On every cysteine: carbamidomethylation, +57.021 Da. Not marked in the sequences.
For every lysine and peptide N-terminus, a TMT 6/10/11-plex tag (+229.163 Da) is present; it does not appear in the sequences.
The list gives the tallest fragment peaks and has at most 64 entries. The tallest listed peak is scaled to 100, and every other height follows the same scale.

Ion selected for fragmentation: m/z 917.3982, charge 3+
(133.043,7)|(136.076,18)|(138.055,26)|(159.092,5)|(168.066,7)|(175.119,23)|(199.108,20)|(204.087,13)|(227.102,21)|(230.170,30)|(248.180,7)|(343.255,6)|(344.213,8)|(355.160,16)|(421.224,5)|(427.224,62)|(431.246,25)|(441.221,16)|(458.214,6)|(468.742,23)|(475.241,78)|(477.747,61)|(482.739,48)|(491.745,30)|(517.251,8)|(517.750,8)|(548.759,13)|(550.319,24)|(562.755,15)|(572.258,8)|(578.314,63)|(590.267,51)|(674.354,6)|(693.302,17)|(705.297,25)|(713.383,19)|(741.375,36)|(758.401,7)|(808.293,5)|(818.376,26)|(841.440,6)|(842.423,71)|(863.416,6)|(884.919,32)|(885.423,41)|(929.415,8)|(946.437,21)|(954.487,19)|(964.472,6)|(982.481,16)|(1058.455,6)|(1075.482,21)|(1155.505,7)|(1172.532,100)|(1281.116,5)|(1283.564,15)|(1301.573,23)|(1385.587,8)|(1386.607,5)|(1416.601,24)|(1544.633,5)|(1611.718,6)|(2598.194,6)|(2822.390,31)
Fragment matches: 1172.532 [y9], 475.241 [y3], 578.314 [b3], 590.267 [y4], 741.375 [b4], 230.170 [whole tag], 818.376 [y6], 431.246 [b2], 705.297 [y5], 550.319 [a3], 1416.601 [y11], 175.119 [y1], 1301.573 [y10], 946.437 [y7], 1075.482 [y8], 227.102 [int EP], 199.108 [int EP-CO], 713.383 [a4], 136.076 [Y immonium], 982.481 [b7-CH4SO], 355.160 [int PEQ], 1283.564 [y10-H2O], 344.213 [b1], 929.415 [y7-NH3], 572.258 [y4-H2O], 1155.505 [y9-NH3], 133.043 [C(cam) immonium], 458.214 [y3-NH3], 1058.455 [y8-NH3], 159.092 [W immonium]
Peptide call: NSFYM[Oxidation]GTCQDEPEQLDDWNR
Assignment confidence: fairly high, 90%
Modified residues: oxidation on M5
Formula: C113[13C]4H169N30[15N]O42S2
Monoisotopic mass: 2749.1587 Da
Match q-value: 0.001
From protein: Nuclear mitotic apparatus protein 1 (NUMA1, Q14980)
Location: 1900-1919
Taxon: Homo sapiens
Order not shown by the fragments: M5-Q9, W18-N19

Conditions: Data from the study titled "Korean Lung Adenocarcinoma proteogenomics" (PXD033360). Origin (species): Homo sapiens. Sample details: material: lung tissue; clinical group: never-smoker lung adenocarcinoma without EGFR or ALK alteration; extract: tryptic peptides, high-pH reversed-phase fraction, global proteome; fraction: 20. Proteolysis was carried out with trypsin. MS/MS on Q Exactive, fragmentation by HCD.